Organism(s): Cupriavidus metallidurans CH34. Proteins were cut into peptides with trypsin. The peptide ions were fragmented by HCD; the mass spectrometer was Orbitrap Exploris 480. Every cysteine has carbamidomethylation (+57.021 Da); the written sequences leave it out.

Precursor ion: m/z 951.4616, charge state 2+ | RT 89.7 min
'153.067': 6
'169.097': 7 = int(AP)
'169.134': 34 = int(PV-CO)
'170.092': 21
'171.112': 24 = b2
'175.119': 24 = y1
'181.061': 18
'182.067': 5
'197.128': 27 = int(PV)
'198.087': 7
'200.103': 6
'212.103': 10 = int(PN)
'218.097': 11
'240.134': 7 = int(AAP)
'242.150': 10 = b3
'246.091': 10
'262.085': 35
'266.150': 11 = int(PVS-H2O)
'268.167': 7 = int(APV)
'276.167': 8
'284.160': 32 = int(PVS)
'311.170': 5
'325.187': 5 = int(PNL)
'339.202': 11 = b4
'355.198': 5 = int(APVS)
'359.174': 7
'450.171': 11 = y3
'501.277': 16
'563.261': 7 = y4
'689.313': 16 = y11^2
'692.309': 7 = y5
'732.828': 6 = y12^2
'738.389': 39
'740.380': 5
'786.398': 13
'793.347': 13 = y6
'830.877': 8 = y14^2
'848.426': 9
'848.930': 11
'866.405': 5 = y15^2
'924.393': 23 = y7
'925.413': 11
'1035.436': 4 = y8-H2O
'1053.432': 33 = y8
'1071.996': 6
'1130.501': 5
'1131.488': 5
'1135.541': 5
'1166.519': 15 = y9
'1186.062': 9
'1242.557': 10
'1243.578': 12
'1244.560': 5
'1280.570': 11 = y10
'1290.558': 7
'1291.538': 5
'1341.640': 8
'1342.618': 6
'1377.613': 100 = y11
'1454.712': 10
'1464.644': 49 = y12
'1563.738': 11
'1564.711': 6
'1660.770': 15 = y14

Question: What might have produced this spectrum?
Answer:
1) VAAPVSPNLEMTEICDR - high, 99%

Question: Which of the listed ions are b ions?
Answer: b2, b3 and b4.

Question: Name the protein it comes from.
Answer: 3-octaprenyl-4-hydroxybenzoate carboxy-lyase (ubiD, Q1LJV5), residues 22 to 38.

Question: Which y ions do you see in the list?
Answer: y1, y3, y4, y5, y6, y7, y8, y9, y10, y11, y12, y14 and y15.